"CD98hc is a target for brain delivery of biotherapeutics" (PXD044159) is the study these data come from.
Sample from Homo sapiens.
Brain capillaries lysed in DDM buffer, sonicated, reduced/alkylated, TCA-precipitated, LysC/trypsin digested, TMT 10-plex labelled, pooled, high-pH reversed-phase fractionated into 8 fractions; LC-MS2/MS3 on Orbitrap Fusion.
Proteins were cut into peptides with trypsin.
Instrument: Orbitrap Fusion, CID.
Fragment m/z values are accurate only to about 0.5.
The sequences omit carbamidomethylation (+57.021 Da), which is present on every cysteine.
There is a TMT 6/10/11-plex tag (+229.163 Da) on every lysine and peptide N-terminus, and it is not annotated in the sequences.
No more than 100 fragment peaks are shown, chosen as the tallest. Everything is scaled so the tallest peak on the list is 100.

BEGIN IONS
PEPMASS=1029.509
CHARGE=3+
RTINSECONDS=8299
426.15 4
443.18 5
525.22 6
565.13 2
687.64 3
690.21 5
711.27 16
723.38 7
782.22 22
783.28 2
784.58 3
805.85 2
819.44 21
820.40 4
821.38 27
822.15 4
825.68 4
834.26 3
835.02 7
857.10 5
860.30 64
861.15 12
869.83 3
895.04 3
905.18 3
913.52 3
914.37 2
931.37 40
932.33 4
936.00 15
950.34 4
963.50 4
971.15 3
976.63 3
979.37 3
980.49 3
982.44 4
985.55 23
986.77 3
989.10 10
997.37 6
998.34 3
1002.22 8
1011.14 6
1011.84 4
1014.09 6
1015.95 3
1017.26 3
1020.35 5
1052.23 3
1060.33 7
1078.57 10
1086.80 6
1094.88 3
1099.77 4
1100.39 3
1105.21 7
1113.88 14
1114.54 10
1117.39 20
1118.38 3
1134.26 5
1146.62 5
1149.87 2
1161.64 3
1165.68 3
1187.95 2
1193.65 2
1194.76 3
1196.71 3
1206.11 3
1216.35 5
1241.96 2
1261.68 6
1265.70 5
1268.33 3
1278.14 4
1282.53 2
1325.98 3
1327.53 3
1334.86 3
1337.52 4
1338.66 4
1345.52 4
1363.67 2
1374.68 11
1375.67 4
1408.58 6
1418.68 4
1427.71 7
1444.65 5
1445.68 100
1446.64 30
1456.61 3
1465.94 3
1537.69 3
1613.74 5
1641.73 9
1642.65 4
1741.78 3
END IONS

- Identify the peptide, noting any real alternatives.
  1. ALYLEPTEDLAPAQEVGEAPSQEDER [very high]

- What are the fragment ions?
  819.44 is b5+ | 820.40 is b5+ 13C | 821.38 is y15++ | 860.30 is y7+ | 861.15 is y7+ 13C | 931.37 is y8+ | 932.33 is y8+ 13C | 936.00 is b15++ | 985.55 is b16++ | 1060.33 is y9+ | 1078.57 is b18++ | 1100.39 is y10-NH3+ | 1113.88 is b19++ | 1117.39 is y10+ | 1118.38 is y10+ 13C | 1146.62 is b8+ | 1261.68 is b9+ | 1327.53 is y12-H2O+ | 1345.52 is y12+ | 1374.68 is b10+ | 1375.67 is b10+ 13C | 1427.71 is b11-H2O+ | 1445.68 is b11+ | 1446.64 is b11+ 13C | 1613.74 is b13+ | 1641.73 is y15+ | 1642.65 is y15+ 13C | 1741.78 is b14+